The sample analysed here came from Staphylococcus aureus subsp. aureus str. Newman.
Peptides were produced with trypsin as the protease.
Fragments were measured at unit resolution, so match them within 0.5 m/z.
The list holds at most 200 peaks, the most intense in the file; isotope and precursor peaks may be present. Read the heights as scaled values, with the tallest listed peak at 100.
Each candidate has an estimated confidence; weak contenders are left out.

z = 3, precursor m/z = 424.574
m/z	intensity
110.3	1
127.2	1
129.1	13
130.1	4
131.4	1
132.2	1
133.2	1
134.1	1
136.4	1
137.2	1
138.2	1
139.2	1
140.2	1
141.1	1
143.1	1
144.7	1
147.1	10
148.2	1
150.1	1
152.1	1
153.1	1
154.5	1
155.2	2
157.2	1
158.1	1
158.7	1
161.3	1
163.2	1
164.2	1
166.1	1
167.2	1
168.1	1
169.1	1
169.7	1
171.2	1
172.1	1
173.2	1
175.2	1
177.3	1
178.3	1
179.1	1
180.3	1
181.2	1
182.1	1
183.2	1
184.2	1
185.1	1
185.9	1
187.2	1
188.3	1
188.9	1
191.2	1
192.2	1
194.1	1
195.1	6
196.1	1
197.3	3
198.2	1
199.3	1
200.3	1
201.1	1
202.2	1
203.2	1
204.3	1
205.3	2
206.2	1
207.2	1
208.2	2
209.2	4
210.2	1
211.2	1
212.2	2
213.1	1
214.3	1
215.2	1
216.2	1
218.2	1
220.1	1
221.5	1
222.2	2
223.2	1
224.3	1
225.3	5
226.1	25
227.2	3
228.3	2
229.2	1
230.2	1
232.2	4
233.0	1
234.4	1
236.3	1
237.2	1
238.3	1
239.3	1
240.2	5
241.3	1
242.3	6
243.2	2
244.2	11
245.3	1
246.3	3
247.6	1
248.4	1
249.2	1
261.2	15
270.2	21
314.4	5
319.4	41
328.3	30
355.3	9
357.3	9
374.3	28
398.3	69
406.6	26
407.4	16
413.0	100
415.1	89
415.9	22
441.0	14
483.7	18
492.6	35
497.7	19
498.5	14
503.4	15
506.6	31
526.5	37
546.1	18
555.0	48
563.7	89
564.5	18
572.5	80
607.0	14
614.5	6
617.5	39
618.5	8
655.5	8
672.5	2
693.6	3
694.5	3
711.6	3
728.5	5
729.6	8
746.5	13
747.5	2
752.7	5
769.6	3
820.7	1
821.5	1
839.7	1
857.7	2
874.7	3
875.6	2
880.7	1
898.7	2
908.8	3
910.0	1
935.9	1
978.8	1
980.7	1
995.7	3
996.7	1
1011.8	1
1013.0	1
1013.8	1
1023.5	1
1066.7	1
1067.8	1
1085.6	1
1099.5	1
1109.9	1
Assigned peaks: 563.7 b9^2+, 398.3 b3, 319.4 b5-H2O^2+, 617.5 y5, 526.5 b4, 506.6 b8^2+, 328.3 b5^2+, 374.3 y3, 270.2 b2, 503.4 y4, 261.2 y2, 441.0 b7-H2O^2+, 746.5 y6, 244.2 y2-NH3, 147.1 y1, 357.3 y3-NH3, 655.5 b5, 618.5 y5 isotope, 242.3 a2, 728.5 y6-H2O, 769.6 b6, 747.5 y6 isotope
Matches:
1) RIQKENEINK - near certain, 99%
Modifications: none; Formula: C53H94N18O18; Monoisotopic mass: 1270.6993 Da; Bonds covered: 8 of 9; Protein match: Protein GrpE (grpE, A6QHC4); Position in protein: 90-99; Measured neutral mass: 1270.700 Da; Order taken from the database: R1-I2